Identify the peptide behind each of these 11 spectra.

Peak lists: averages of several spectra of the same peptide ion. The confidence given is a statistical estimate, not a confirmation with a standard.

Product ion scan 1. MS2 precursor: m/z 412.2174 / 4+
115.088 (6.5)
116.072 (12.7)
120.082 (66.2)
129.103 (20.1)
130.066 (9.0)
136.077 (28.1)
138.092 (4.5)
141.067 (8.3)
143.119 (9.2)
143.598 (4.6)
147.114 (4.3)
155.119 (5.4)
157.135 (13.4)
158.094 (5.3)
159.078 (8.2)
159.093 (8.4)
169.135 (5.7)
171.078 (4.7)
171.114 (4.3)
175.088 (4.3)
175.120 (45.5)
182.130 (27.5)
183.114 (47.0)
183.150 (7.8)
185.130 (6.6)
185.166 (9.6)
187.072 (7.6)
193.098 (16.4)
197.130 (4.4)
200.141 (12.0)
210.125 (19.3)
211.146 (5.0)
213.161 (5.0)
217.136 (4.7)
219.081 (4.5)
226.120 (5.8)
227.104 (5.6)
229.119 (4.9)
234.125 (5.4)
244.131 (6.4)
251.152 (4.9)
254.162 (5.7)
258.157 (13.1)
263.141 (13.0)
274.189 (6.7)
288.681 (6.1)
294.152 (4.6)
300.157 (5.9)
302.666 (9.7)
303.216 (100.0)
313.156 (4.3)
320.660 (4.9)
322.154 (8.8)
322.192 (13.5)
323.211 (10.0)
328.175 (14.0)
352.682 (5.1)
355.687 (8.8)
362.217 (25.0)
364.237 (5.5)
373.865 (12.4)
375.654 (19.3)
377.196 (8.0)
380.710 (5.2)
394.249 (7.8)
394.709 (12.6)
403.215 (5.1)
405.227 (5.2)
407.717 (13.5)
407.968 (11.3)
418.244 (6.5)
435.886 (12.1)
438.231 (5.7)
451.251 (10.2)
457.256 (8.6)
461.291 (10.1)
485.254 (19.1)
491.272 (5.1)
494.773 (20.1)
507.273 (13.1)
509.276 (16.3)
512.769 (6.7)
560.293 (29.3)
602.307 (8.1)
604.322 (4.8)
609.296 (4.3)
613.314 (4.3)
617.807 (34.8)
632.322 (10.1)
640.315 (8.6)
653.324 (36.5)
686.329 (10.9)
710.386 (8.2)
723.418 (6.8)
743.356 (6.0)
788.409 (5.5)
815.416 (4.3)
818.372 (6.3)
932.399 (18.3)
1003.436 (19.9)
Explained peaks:
y1: 175.12
y2: 303.22
y3: 418.24
y4: 604.32
y4^2: 302.67
y6^2: 438.23
y7^2: 494.77
y8^2: 560.29
y8^3: 373.87
y9^2: 617.81
y10^2: 653.32
y10^3: 435.89
y1-17: 158.09
y2-17^2: 143.60
y4-17^2: 294.15
y9-17^2: 609.30
b2-18: 210.13
b3-18: 323.21
b4-18: 394.25
b5-18: 509.28
b6-18: 640.32
b9-18^2: 512.77
a2: 200.14
precursor-18^4: 407.72
precursor-17^4: 407.97
int(IAD): 300.16
immonium W: 159.09
Best match: QVIADMLRDWDKR
Confidence: confident
Cleavages seen: 9 of 12; Source protein: tRNA-cytidine(32) 2-sulfurtransferase (ttcA, P76055)

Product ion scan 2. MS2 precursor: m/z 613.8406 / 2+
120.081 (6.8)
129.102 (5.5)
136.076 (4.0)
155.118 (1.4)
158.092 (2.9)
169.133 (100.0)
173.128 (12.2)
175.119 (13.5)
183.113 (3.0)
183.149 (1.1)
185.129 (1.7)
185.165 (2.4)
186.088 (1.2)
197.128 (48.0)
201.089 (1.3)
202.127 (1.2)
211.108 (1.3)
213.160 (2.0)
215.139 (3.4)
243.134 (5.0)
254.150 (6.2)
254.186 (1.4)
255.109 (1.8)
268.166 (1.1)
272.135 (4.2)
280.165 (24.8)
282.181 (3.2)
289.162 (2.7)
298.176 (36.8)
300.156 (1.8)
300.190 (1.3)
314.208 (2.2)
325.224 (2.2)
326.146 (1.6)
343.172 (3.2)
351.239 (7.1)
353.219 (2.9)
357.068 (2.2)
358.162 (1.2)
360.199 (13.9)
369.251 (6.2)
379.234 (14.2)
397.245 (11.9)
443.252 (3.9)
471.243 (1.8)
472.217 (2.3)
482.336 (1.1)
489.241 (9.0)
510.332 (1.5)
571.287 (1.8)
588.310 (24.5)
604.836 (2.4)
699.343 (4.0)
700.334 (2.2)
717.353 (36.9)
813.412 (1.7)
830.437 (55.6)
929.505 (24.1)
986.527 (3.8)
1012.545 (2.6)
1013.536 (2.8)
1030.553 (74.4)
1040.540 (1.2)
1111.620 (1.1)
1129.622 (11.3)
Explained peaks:
y1: 175.12
y2: 289.16
y3: 360.20
y4: 489.24
y5: 588.31
y6: 717.35
y7: 830.44
y8: 929.51
y9: 1030.55
y10: 1129.62
b2: 197.13
b3: 298.18
b4: 397.25
b5: 510.33
y1-17: 158.09
y2-17: 272.14
y3-17: 343.17
y4-17: 472.22
y5-17: 571.29
y6-18: 699.34
y7-17: 813.41
y9-18: 1012.55
y9-17: 1013.54
y10-18: 1111.62
b3-18: 280.17
b4-18: 379.23
a2: 169.13
a4: 369.25
a5: 482.34
precursor-18^2: 604.84
int(VI-28): 185.17
int(AN): 186.09
int(EA): 201.09
int(VI): 213.16
int(IE-28): 215.14
int(IE): 243.13
int(VTV-18): 282.18
int(VEA): 300.16
int(VTV): 300.19
int(TVI): 314.21
int(EVE): 358.16
int(TVIE): 443.25
int(IEVE): 471.24
Best match: PVTVIEVEANR
Confidence: confident
Cleavages seen: 10 of 10; Source protein: Large ribosomal subunit protein uL3 (rplC, P60438)

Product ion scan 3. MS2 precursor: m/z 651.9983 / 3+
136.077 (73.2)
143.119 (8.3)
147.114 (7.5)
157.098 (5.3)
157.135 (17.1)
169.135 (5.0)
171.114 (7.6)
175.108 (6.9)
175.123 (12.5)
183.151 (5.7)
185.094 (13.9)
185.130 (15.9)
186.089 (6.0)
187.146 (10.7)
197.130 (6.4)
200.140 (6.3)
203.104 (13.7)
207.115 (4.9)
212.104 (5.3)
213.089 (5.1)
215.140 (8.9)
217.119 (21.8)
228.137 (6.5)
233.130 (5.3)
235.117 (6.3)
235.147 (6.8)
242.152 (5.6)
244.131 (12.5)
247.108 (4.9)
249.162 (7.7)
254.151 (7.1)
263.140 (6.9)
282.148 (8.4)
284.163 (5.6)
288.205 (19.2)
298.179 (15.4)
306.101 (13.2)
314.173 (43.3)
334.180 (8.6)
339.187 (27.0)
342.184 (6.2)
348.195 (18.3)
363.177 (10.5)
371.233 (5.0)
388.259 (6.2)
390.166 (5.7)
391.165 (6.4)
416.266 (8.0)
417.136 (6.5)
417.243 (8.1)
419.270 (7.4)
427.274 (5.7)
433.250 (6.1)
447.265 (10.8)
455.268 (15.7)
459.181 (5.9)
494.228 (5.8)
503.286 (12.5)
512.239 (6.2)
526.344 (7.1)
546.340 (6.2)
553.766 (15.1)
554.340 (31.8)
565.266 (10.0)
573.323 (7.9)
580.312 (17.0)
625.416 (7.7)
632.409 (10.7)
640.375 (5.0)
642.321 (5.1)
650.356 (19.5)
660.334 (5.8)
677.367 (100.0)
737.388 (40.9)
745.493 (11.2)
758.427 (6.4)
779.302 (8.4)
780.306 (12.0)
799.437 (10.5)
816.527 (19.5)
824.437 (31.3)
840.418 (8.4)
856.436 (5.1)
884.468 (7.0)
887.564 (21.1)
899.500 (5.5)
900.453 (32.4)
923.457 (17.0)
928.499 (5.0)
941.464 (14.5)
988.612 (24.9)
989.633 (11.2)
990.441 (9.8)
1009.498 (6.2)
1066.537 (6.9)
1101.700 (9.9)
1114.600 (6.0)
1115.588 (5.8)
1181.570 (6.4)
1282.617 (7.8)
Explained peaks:
y1: 147.11
y3: 388.26
y4: 503.29
y5: 650.36
y6: 737.39
y7: 900.45
b3: 282.15
b5: 512.24
b8: 840.42
b9: 941.46
y3-17: 371.23
y11-18^2: 677.37
b5-18: 494.23
b6-18: 565.27
b9-18: 923.46
a3: 254.15
int(FDQ): 391.17
immonium Y: 136.08
Best match: Q(-17.03)AVETAKETLYSFDQLK
Confidence: confident
Cleavages seen: 10 of 16; Source protein: Cytosol aminopeptidase (pepA, P68767)

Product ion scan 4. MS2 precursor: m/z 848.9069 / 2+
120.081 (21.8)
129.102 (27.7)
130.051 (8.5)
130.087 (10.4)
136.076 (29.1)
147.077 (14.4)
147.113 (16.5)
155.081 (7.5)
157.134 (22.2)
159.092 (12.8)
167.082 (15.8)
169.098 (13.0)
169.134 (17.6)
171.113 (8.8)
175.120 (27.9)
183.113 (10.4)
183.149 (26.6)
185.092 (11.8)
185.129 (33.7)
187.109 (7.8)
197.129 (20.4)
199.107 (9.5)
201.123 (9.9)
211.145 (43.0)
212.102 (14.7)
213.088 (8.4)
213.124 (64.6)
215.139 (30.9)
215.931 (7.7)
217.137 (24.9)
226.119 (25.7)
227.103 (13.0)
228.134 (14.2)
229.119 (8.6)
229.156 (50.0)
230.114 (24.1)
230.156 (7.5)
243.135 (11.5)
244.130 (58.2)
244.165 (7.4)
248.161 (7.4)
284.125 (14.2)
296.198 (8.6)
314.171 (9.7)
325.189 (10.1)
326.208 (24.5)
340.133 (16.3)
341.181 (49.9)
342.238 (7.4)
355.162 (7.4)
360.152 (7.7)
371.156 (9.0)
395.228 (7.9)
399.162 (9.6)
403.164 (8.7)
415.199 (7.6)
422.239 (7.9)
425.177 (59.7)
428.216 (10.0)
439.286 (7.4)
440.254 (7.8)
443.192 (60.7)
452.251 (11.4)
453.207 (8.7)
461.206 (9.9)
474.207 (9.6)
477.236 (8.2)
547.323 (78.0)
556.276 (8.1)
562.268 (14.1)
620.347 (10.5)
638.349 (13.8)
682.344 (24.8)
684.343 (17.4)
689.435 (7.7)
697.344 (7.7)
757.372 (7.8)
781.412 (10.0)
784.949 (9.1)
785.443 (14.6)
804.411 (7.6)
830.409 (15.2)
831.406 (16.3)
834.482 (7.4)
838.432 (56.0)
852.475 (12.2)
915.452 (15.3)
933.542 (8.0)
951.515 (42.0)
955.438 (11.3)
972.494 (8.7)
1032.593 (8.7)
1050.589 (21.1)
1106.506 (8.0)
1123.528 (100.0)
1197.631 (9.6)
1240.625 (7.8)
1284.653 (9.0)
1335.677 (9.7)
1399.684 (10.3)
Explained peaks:
y1: 147.11
y4: 477.24
y8: 955.44
y10: 1123.53
y10^2: 562.27
b3: 360.15
b4: 461.21
y1-18: 129.10
y1-17: 130.09
y2-17: 244.13
y10-17: 1106.51
b4-18: 443.19
b5-18: 556.28
int(PASD): 371.16
immonium F: 120.08
immonium Y: 136.08
Best match: Q(-17.03)FTTLPASDLYESNK
Confidence: probable
Cleavages seen: 6 of 14

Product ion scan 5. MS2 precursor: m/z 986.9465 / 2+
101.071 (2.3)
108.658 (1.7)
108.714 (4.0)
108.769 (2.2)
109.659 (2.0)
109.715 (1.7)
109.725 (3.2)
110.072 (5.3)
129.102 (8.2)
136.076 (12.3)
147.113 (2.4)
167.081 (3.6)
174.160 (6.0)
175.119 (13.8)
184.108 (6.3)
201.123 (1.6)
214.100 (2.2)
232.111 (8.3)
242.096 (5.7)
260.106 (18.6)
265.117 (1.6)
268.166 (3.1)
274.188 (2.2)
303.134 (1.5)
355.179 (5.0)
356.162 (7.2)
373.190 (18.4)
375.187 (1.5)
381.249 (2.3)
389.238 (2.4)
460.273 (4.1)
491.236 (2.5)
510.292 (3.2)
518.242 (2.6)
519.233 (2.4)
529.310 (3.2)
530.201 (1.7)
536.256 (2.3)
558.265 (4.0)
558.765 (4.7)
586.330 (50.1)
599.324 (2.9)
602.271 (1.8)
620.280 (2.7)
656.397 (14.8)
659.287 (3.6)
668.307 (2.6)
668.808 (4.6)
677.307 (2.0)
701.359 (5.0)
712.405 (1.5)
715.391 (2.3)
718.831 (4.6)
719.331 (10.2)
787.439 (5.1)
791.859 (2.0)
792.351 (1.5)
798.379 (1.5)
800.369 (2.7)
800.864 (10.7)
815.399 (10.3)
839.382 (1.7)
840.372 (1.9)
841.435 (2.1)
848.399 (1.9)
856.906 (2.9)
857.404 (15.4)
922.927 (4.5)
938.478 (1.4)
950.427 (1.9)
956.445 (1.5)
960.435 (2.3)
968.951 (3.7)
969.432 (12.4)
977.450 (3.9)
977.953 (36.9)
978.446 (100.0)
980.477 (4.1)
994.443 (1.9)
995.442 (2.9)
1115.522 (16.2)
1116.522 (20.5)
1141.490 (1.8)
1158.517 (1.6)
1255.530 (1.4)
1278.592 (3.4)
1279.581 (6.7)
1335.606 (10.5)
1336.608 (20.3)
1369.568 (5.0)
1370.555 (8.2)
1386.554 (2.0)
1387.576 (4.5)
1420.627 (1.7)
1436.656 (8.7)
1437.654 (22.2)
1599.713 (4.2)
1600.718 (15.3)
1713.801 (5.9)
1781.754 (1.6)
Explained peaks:
y1: 175.12
y2: 274.19
y5: 529.31
y6: 586.33
y7: 701.36
y10: 1116.52
y10^2: 558.77
y11: 1279.58
y12: 1336.61
y12^2: 668.81
y13: 1437.65
y13^2: 719.33
y14: 1600.72
y14^2: 800.86
y15: 1713.80
y16^2: 922.93
b2: 260.11
b3: 373.19
b4: 536.26
b7: 857.40
b8: 994.44
b11: 1387.58
y8-18: 798.38
y13-17: 1420.63
y14-18^2: 791.86
y14-17^2: 792.35
y15-18^2: 848.40
b2-18: 242.10
b3-18: 355.18
b3-17: 356.16
b4-18: 518.24
b4-17: 519.23
b5-17: 620.28
b6-17: 677.31
b7-18: 839.38
b7-17: 840.37
b8-17: 977.45
b10-17: 1255.53
b11-18: 1369.57
b11-17: 1370.56
b16-17: 1781.75
a1: 101.07
a2: 232.11
precursor-18^2: 977.95
precursor-17^2: 978.45
int(YT): 265.12
immonium H: 110.07
immonium Y: 136.08
Best match: QMLYTGYHYN(+0.98)DGPSAVR
Confidence: confident
Cleavages seen: 13 of 16; Source protein: 1-deoxy-D-xylulose-5-phosphate synthase (dxs, P77488)

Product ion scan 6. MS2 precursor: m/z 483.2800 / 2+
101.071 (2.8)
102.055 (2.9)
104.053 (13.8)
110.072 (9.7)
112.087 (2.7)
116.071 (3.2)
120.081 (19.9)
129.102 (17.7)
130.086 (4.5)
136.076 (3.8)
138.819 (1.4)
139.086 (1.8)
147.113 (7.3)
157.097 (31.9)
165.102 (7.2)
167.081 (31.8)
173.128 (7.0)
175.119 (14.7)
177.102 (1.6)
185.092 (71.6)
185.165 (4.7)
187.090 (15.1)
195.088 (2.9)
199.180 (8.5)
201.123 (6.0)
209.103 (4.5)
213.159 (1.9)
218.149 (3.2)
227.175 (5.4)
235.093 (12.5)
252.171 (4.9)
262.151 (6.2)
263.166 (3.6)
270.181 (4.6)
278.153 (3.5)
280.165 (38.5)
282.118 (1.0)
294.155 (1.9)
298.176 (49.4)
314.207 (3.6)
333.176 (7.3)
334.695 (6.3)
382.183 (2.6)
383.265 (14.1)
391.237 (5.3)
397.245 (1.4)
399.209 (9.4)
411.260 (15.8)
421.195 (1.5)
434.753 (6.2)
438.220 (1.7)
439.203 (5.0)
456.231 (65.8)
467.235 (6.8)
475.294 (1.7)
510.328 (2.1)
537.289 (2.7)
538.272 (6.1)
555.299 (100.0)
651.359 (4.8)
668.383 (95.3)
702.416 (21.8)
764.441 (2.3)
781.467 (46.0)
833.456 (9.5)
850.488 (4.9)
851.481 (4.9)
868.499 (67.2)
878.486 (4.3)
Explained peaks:
y1: 175.12
y2: 262.15
y3: 399.21
y4: 456.23
y5: 555.30
y5^2: 278.15
y6: 668.38
y6^2: 334.70
y7: 781.47
y7^2: 391.24
y8: 868.50
y8^2: 434.75
b2: 185.09
b3: 298.18
b4: 411.26
b5: 510.33
y3-17: 382.18
y4-18: 438.22
y4-17: 439.20
y5-18: 537.29
y5-17: 538.27
y6-17: 651.36
y7-17: 764.44
y8-18: 850.49
y8-17: 851.48
b2-18: 167.08
b3-18: 280.17
a2: 157.10
a3: 270.18
a4: 383.27
int(SI-28): 173.13
int(IV-28): 185.17
int(GH): 195.09
int(II-28): 199.18
int(SI): 201.12
int(IV): 213.16
int(II): 227.18
int(GHS): 282.12
int(VGH): 294.16
int(SII): 314.21
immonium H: 110.07
immonium R-17: 112.09
Best match: PSIIVGHSR
Confidence: confident
Cleavages seen: 8 of 8

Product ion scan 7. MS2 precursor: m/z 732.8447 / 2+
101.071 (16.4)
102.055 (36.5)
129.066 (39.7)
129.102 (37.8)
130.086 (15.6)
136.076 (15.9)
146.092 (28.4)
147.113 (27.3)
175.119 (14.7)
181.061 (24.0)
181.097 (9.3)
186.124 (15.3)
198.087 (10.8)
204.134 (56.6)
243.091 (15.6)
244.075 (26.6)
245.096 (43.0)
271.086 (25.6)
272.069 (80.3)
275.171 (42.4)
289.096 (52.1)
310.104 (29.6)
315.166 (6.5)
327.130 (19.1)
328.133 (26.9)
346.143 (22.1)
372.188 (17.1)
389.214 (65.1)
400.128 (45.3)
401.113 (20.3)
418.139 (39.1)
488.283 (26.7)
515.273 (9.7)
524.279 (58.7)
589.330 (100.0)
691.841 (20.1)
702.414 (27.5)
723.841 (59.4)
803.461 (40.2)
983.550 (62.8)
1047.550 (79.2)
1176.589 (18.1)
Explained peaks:
y1: 147.11
y2: 204.13
y3: 275.17
y4: 389.21
y5: 488.28
y6: 589.33
y7: 702.41
y8: 803.46
y10: 1047.55
y10^2: 524.28
y11: 1176.59
b2: 289.10
b3: 418.14
y1-18: 129.10
y1-17: 130.09
y2-18: 186.12
y4-17: 372.19
y10-64: 983.55
y10-18^2: 515.27
b2-18: 271.09
b2-17: 272.07
b3-18: 400.13
b3-17: 401.11
a1: 101.07
precursor-18^2: 723.84
int(AG): 129.07
int(PM(+15.99)): 245.10
int(TVN): 315.17
int(PM(+15.99)T-18): 328.13
int(PM(+15.99)T): 346.14
immonium E: 102.06
Best match: QC(+57.02)EPM(+15.99)TITVNAGK
Confidence: confident
Cleavages seen: 10 of 12; Source protein: Iron uptake system component EfeO (efeO, P0AB24)

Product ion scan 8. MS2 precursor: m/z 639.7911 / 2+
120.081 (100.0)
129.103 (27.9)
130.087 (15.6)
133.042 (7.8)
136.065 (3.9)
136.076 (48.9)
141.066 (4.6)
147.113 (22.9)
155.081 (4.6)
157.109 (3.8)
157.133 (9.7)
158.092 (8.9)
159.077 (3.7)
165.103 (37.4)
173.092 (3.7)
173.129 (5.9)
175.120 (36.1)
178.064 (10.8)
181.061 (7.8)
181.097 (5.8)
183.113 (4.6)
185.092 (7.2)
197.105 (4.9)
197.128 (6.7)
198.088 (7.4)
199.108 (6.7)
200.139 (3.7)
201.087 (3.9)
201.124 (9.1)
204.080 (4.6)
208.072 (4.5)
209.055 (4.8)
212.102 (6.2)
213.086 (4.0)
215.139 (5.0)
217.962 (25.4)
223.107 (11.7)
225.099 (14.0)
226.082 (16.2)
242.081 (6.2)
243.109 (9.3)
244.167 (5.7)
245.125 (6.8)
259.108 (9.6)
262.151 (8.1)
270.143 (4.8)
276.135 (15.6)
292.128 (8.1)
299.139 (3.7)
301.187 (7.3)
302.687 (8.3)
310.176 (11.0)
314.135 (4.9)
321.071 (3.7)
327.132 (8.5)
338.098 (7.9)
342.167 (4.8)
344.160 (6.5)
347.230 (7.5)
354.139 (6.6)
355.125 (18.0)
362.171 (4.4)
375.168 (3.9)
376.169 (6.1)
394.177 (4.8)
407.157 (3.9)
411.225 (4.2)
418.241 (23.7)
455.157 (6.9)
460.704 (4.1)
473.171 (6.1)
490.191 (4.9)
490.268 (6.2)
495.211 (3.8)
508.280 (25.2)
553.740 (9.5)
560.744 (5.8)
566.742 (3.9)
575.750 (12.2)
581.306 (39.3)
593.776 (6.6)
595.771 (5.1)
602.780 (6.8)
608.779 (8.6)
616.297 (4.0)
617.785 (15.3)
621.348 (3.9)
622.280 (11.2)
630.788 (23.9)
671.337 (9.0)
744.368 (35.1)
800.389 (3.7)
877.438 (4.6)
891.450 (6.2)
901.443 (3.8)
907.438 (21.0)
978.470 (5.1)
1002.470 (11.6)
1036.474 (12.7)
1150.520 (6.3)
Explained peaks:
y1: 175.12
y2: 262.15
y4: 418.24
y5: 581.31
y6: 744.37
y7: 907.44
y8: 1036.47
y9: 1150.52
b2: 243.11
y1-18: 157.11
y1-17: 158.09
y2-17: 245.13
b2-18: 225.10
b2-17: 226.08
b3-18: 354.14
b3-17: 355.13
a3: 344.16
precursor-18^2: 630.79
int(NEY): 407.16
int(YYY): 490.19
immonium Y: 136.08
Best match: QNEYYYGVSR
Confidence: confident
Cleavages seen: 8 of 9; Source protein: MltA-interacting protein (mipA, P0A908)

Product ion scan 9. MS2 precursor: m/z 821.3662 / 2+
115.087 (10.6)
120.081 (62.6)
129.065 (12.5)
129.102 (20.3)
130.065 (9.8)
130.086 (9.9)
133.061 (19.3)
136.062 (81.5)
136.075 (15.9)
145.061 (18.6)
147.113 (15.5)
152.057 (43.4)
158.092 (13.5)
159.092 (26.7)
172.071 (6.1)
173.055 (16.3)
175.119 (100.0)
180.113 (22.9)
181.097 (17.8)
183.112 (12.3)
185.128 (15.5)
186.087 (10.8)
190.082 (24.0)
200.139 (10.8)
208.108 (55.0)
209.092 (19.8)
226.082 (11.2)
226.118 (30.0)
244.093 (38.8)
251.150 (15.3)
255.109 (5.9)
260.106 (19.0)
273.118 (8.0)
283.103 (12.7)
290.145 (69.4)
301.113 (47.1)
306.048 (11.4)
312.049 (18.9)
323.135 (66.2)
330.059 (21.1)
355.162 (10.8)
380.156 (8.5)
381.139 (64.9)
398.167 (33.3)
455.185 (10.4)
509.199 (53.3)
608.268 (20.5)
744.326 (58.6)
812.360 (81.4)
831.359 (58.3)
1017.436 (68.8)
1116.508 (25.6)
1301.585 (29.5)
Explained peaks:
y1: 175.12
y2: 290.15
y6: 744.33
y7: 831.36
y8: 1017.44
y9: 1116.51
y11: 1301.59
b2: 226.12
b4: 398.17
y1-17: 158.09
y2-17: 273.12
b2-18: 208.11
b2-17: 209.09
b3-18: 323.14
b4-18: 380.16
b4-17: 381.14
b5-17: 509.20
b6-17: 608.27
precursor-18^2: 812.36
int(N(+0.98)G-28): 145.06
int(N(+0.98)G): 173.06
int(GQ): 186.09
int(N(+0.98)GQ): 301.11
int(PQND): 455.19
immonium W: 159.09
Best match: QPN(+0.98)GQVWSPQNDDR
Confidence: confident
Cleavages seen: 9 of 13; Source protein: Penicillin-binding protein 1B (mrcB, P02919)

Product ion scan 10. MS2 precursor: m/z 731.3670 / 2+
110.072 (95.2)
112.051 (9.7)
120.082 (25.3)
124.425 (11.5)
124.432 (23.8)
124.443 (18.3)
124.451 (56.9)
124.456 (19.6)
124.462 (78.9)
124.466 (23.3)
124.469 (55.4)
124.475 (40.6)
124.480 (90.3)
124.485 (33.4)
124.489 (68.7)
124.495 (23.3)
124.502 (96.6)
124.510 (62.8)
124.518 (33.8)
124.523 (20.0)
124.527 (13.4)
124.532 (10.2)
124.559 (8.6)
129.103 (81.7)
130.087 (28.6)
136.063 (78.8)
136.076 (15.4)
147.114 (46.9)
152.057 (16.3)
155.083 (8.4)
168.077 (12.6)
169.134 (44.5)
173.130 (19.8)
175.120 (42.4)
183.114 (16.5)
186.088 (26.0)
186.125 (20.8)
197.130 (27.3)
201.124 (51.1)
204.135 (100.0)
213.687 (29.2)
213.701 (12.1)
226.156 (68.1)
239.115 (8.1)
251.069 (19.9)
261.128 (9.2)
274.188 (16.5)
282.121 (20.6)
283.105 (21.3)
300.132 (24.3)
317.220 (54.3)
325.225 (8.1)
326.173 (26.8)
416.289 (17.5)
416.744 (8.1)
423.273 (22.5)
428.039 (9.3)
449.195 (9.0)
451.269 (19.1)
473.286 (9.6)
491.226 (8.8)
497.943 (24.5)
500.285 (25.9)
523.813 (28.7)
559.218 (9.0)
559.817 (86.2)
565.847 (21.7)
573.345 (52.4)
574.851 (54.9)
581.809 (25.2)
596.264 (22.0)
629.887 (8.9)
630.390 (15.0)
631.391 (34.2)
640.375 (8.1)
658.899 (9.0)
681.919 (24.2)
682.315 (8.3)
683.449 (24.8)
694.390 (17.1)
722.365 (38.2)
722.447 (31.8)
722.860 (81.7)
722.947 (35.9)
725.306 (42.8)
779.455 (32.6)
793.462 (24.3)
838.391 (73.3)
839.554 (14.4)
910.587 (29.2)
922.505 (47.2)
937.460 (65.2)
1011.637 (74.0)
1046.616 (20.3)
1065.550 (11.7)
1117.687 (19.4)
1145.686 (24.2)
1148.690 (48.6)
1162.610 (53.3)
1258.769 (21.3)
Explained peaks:
y1: 175.12
y3: 449.20
y4: 596.26
y5: 725.31
y6: 838.39
y7: 937.46
y8: 1065.55
y9: 1162.61
y9^2: 581.81
b2: 186.09
b3: 300.13
b2-18: 168.08
b3-18: 282.12
b3-17: 283.11
precursor-18^2: 722.37
precursor-17^2: 722.86
immonium F: 120.08
Best match: QGNPKVIEFNC(+57.02)R
Confidence: confident
Cleavages seen: 9 of 11; Source protein: Phosphoribosylamine--glycine ligase (purD, P15640)

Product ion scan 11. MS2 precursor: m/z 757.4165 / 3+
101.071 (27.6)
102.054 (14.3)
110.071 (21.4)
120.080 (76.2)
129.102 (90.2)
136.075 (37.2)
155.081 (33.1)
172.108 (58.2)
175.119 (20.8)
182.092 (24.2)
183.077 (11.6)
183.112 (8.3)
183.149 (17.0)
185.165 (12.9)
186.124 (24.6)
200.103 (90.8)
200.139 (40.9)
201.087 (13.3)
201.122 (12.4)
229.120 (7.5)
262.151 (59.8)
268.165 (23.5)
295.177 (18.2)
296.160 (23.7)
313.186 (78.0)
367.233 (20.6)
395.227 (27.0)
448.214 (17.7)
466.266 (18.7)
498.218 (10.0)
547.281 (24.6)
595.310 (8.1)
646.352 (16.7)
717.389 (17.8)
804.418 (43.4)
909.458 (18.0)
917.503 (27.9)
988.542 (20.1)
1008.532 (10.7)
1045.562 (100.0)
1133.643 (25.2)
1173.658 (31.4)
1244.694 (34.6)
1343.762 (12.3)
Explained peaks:
y1: 175.12
y2: 262.15
y4: 448.21
y5: 547.28
y6: 646.35
y7: 717.39
y8: 804.42
y9: 917.50
y10: 988.54
y11: 1045.56
y12: 1173.66
y13: 1244.69
y14: 1343.76
b2: 200.10
b3: 313.19
b2-18: 182.09
b2-17: 183.08
b3-18: 295.18
b3-17: 296.16
b4-17: 395.23
b5-17: 466.27
b6-17: 595.31
b9-18: 909.46
b10-18: 1008.53
a1: 101.07
a2: 172.11
int(LS-18): 183.11
int(KG): 186.12
int(AK): 200.14
int(AE): 201.09
int(LS): 201.12
int(EV): 229.12
immonium E: 102.05
Best match: QAIVAEVSEVAKGALSAVVADSR
Confidence: confident
Cleavages seen: 15 of 22; Source protein: Large ribosomal subunit protein uL10 (rplJ, P0A7J3)

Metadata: The biological material was derived from Escherichia coli. The peptide ions were fragmented by HCD.